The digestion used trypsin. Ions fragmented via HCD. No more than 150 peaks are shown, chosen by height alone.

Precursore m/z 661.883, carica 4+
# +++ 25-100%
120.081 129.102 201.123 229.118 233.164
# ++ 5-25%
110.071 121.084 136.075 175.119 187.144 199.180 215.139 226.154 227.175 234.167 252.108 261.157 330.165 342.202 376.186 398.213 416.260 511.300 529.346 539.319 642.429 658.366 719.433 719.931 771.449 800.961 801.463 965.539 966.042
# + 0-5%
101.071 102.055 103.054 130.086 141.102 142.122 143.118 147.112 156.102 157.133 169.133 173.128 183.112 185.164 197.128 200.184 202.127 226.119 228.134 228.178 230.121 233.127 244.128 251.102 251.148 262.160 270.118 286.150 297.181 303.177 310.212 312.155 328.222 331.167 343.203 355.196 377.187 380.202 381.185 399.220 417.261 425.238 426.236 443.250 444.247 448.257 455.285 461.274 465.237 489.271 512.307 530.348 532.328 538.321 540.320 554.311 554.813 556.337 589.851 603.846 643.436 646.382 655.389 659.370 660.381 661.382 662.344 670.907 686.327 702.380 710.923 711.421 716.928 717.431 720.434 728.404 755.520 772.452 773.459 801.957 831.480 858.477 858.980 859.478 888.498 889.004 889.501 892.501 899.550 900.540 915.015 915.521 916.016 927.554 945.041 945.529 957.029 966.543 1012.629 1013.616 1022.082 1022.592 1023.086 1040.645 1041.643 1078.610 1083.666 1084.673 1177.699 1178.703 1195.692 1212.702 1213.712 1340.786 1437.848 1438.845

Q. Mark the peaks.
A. 147.11 y1; 398.21 y3; 511.30 y4; 658.37 y5; 771.45 y6; 899.55 y7; 1012.63 y8; 1083.67 y9; 1212.70 y10; 1340.79 y11; 670.91 y11++; 1437.85 y12; 719.43 y12++; 800.96 y13++; 858.48 y14++; 915.02 y15++; 965.54 y16++; 1022.08 y17++; 1078.61 y18++; 261.16 b2; 376.19 b3; 489.27 b4; 129.10 y1-H2O; 130.09 y1-NH3; 244.13 y2-NH3; 380.20 y3-H2O; 381.19 y3-NH3; 1195.69 y10-NH3; 710.92 y12-NH3++; 957.03 y16-NH3++; 233.16 a2; 461.27 a4; 187.14 internal LT-CO; 197.13 internal LT-H2O; 199.18 internal IL-CO; 201.12 internal LD-CO; 215.14 internal LT; 226.15 internal PK; 227.18 internal IL; 229.12 internal LD; 251.15 internal IH; 252.11 internal HN; 310.21 internal LLT-H2O; 312.16 internal TLD-H2O; 328.22 internal LLT; 330.17 internal TLD; 342.20 internal LDI; 355.20 internal PKE; 426.24 internal PKEA; 443.25 internal LTLD; 455.29 internal LDIL; 539.32 internal PKEAL; 102.06 imm E; 110.07 imm H; 120.08 imm F; 136.08 imm Y; 121.08 imm F isotope; 200.18 internal IL-CO isotope; 202.13 internal LD-CO isotope; 228.18 internal IL isotope; 230.12 internal LD isotope; 234.17 a2 isotope; 262.16 b2 isotope; 331.17 internal TLD isotope; 343.20 internal LDI isotope; 377.19 b3 isotope; 399.22 y3 isotope; 512.31 y4 isotope; 540.32 internal PKEAL isotope; 659.37 y5 isotope; 711.42 y12-NH3++ isotope; 719.93 y12++ isotope; 720.43 y12++ 2nd isotope; 772.45 y6 isotope; 773.46 y6 2nd isotope; 801.46 y13++ isotope; 801.96 y13++ 2nd isotope; 858.98 y14++ isotope; 859.48 y14++ 2nd isotope; 915.52 y15++ isotope; 916.02 y15++ 2nd isotope; 966.04 y16++ isotope; 966.54 y16++ 2nd isotope; 1022.59 y17++ isotope; 1023.09 y17++ 2nd isotope; 1084.67 y9 isotope; 1213.71 y10 isotope; 1438.85 y12 isotope

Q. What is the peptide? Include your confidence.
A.
1. FLDILLTLDYPKEALKLFIHNK - 99%

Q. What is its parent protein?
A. Procollagen-lysine,2-oxoglutarate 5-dioxygenase 2 (PLOD2, O00469), residues 314 to 335.

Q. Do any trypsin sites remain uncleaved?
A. 2 found, after K12 and K16.